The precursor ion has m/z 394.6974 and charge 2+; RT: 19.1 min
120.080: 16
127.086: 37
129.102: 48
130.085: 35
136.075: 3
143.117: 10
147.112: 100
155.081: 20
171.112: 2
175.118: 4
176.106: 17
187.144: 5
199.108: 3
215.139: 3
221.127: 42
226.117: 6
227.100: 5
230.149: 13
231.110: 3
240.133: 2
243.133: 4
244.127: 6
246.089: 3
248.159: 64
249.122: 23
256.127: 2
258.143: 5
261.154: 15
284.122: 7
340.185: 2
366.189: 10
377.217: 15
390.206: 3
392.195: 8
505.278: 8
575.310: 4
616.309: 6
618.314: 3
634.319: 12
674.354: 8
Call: GPELMNK
Estimated confidence: very likely, 90%
Other possibilities: nothing close
Molecular formula: C33H57N9O11S; Error: -12.1 ppm; Explained intensity: 57%; Cleavages seen: 6 of 6; Species: Homo sapiens; Order not shown by the fragments: none
Explained peaks: {"127.086": "a2", "129.102": "y1-18", "130.085": "y1-17", "147.112": "y1", "155.081": "b2", "199.108": "internal PE-28", "215.139": "internal EL-28", "227.100": "internal PE", "243.133": "internal EL", "244.127": "y2-17", "246.089": "internal MN", "256.127": "a3", "261.154": "y2", "284.122": "b3", "340.185": "internal PEL", "366.189": "y6^2", "392.195": "y3", "505.278": "y4", "616.309": "y5-18", "634.319": "y5"}

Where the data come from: Sample source (organism): Homo sapiens. RIPA lysis, anti-FLAG M2 bead immunoprecipitation, FASP trypsin digestion; nanoLC (C18, 60 min gradient) on Orbitrap Exploris 480 with FAIMS (-40/-60 V), DDA HCD, label-free. The sample: strain: A549; material: cell lysate immunoprecipitate; extract: anti-FLAG immunoprecipitation. Digestion protease: trypsin. The spectra come from Orbitrap Exploris 480, and fragmentation was by HCD.